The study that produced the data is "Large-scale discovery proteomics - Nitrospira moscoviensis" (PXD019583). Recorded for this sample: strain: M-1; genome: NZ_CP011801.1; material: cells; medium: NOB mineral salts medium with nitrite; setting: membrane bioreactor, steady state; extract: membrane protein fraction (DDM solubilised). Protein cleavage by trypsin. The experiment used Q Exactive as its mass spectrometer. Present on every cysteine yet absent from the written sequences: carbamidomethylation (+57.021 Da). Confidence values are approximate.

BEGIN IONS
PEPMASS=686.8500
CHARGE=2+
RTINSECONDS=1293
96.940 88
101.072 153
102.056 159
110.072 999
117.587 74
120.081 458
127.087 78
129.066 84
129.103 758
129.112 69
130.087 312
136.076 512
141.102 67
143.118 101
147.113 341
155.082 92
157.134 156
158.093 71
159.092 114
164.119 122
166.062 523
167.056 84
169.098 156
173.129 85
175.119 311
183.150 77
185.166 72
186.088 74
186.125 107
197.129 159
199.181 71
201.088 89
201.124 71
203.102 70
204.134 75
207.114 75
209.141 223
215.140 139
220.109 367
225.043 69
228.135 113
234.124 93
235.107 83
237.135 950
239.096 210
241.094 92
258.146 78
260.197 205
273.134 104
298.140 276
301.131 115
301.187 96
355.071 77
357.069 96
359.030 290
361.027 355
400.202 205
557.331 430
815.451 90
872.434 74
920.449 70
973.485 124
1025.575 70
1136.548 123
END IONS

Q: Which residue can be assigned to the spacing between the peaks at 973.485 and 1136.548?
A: The two peaks differ by 163.063; this matches tyrosine (Y), residue mass 163.063.

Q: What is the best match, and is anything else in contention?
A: VHYTWEPAELK
Confidence: very high

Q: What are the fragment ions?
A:
147.11 → y1
260.20 → y2
557.33 → y5
973.49 → y8
1136.55 → y9
237.14 → b2
400.20 → b3
129.10 → y1-18
130.09 → y1-17
209.14 → a2
298.14 → internal EPA
102.06 → imm E
110.07 → imm H
136.08 → imm Y
159.09 → imm W

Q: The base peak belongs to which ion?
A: Assignment for m/z 110.072: imm H, i.e. the immonium ion of histidine.

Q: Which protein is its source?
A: UDP-glucose/GDP-mannose dehydrogenase family protein (NITMOv2_3370, A0A0K2GGL3), residues 64 to 74.

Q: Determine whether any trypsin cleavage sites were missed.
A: No.